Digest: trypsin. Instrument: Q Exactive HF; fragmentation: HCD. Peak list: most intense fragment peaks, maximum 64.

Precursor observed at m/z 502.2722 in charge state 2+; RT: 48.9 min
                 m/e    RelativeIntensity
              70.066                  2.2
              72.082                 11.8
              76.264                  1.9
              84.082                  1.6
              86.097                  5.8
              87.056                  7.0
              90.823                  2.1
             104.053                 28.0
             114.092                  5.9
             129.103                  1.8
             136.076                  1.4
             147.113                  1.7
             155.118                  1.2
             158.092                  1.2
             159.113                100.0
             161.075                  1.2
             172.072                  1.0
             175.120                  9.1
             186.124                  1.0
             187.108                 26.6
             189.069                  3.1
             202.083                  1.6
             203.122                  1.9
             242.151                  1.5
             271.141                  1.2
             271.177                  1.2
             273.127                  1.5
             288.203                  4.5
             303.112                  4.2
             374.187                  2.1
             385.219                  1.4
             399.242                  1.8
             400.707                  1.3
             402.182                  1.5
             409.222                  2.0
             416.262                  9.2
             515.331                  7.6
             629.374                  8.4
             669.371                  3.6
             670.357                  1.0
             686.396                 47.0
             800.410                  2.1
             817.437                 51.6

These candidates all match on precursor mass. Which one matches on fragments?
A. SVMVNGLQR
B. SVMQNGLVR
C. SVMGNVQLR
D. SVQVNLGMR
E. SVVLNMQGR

Answer C: SVMGNVQLR.

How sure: high
Identified fragments:
a2 159.11
y7 817.44
y6 686.40
imm. M 104.05
b2 187.11
imm. V 72.08
y3 416.26
y1 175.12
y5 629.37
y4 515.33
imm. N 87.06
imm. L/I 86.10
y2 288.20
int MGN 303.11
y6-NH3 669.37
int MG 189.07
y7-NH3 800.41
y7++ 409.22
int QL 242.15
int VMGN 402.18
y7-NH3++ 400.71
int MG-CO 161.08
y1-NH3 158.09
int GNV 271.14
y2-NH3 271.18
int GN 172.07